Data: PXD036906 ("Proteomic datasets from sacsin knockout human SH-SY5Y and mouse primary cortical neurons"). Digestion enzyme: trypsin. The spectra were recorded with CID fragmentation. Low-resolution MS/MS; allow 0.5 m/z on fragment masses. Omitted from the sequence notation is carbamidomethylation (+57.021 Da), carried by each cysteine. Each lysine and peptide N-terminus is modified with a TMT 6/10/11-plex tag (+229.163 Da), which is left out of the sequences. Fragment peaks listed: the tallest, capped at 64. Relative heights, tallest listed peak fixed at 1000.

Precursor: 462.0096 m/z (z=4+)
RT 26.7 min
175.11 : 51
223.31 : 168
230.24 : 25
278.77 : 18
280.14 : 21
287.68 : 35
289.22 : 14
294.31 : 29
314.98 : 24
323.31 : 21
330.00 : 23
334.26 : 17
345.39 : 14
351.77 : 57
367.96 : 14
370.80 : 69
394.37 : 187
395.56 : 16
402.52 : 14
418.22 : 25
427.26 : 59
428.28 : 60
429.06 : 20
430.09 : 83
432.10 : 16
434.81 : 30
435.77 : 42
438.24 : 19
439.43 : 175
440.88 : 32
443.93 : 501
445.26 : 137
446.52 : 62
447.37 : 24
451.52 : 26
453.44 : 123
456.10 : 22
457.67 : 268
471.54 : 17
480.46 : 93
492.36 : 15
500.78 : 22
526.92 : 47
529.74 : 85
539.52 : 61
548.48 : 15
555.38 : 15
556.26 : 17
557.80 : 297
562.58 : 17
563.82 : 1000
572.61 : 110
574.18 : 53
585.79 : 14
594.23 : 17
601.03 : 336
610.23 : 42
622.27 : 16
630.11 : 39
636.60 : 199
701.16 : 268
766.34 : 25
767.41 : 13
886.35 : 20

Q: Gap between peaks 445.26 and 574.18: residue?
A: The gap amounts to 128.92; the matching residue is glutamate (E) at residue mass 129.04.

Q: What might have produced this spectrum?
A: KAEVPCGAEGGRR
Probability: 0.99

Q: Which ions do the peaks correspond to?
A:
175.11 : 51 y(1)
223.31 : 168 y(4)^2+
230.24 : 25 ?
278.77 : 18 ?
280.14 : 21 ?
287.68 : 35 y(5)^2+
289.22 : 14 ?
294.31 : 29 b(1)^2+
314.98 : 24 ?
323.31 : 21 y(6)^2+
330.00 : 23 ?
334.26 : 17 ?
345.39 : 14 ?
351.77 : 57 y(7)^2+
367.96 : 14 ?
370.80 : 69 ?
394.37 : 187 b(3)^2+
395.56 : 16 ?
402.52 : 14 ?
418.22 : 25 ?
427.26 : 59 y(4)-H2O
428.28 : 60 y(4)-NH3
429.06 : 20 ?
430.09 : 83 ?
432.10 : 16 ?
434.81 : 30 ?
435.77 : 42 ?
438.24 : 19 ?
439.43 : 175 ?
440.88 : 32 ?
443.93 : 501 b(4)^2+
445.26 : 137 y(4)
446.52 : 62 ?
447.37 : 24 ?
451.52 : 26 ?
453.44 : 123 ?
456.10 : 22 ?
457.67 : 268 precursor-H2O^4+
471.54 : 17 ?
480.46 : 93 y(9)^2+
492.36 : 15 ?
500.78 : 22 ?
526.92 : 47 ?
529.74 : 85 y(10)^2+
539.52 : 61 ?
548.48 : 15 ?
555.38 : 15 ?
556.26 : 17 ?
557.80 : 297 b(12)^3+
562.58 : 17 ?
563.82 : 1000 b(6)-H2O^2+ or b(6)-NH3^2+
572.61 : 110 b(6)^2+
574.18 : 53 y(5)
585.79 : 14 ?
594.23 : 17 ?
601.03 : 336 b(7)^2+
610.23 : 42 ?
622.27 : 16 ?
630.11 : 39 ?
636.60 : 199 b(8)^2+
701.16 : 268 b(9)^2+
766.34 : 25 ?
767.41 : 13 ?
886.35 : 20 ?

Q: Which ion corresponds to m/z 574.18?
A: Peak m/z 574.18 -> y(5): the last 5 residues (EGGRR), charge 1+.

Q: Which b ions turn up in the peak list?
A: b1, b3, b4, b6, b7, b8, b9 and b12.